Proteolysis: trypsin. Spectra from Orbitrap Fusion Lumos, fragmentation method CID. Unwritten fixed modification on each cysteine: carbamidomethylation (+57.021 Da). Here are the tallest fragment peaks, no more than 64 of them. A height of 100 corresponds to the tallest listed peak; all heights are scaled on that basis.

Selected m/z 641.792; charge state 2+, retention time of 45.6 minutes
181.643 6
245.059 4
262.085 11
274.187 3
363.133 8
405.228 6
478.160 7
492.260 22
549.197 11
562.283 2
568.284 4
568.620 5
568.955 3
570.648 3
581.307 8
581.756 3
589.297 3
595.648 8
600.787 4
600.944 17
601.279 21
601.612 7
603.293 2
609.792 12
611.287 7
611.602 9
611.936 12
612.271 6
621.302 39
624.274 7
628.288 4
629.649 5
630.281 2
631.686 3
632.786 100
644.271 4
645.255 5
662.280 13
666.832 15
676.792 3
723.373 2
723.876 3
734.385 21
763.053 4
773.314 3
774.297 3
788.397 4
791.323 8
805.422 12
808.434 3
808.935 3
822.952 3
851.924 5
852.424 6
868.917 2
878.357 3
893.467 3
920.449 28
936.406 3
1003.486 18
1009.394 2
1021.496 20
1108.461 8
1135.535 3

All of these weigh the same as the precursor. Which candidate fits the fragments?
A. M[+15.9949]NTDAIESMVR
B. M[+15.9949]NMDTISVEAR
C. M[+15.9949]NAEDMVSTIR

Answer: A
The number of matched b and y ions is 18 for A, 5 for B and 5 for C.

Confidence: 99%
Matched peaks: 245.059 b2-17; 262.085 b2; 274.187 y2; 363.133 b3; 405.228 y3; 478.160 b4; 492.260 y4; 549.197 b5; 603.293 y5-18; 609.792 prec-64^2+; 621.302 y5; 632.786 prec-18^2+; 644.271 b6-18; 645.255 b6-17; 662.280 b6; 734.385 y6; 773.314 b7-18; 774.297 b7-17; 788.397 y7-17; 791.323 b7; 805.422 y7; 878.357 b8; 920.449 y8; 1003.486 y9-18; 1009.394 b9; 1021.496 y9; 1108.461 b10; 1135.535 y10